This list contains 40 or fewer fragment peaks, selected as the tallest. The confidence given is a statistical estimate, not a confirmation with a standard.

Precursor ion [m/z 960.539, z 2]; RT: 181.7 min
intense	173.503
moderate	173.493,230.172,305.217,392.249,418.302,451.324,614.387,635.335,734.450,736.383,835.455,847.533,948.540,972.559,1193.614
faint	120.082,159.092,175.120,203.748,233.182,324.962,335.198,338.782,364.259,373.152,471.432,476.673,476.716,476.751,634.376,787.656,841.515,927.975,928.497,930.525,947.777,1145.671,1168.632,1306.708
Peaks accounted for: 451.32 [y1], 614.39 [y2], 841.52 [y4], 972.56 [y5], 392.25 [b1], 635.34 [b3], 736.38 [b4], 835.46 [b5], 948.54 [b6], 1193.61 [b8], 1306.71 [b9], 634.38 [y8-H2O++], 930.53 [b6-H2O], 364.26 [a1], 305.22 [whole tag]
Match: (tmtpro)-SQDTVLMNLYK(tmtpro) [99%]
Chemical formula: C73[13C]14H144N16[15N]4O25S
Monoisotopic mass: 1919.0683 Da
Explained intensity: 41%
Backbone bonds with an ion: 9 of 10
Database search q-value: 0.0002
Protein: Pre-rRNA-processing protein TSR1 homolog (Tsr1, Q5SWD9)
Protein positions: 760-770
Species: Mus musculus
Neutral mass: 1919.063 Da
Stretches of unproven order: Q2-D3

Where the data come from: The sample material stems from Mus musculus. Protease used: trypsin. The instrument in this experiment was Orbitrap Fusion; ions were fragmented by HCD.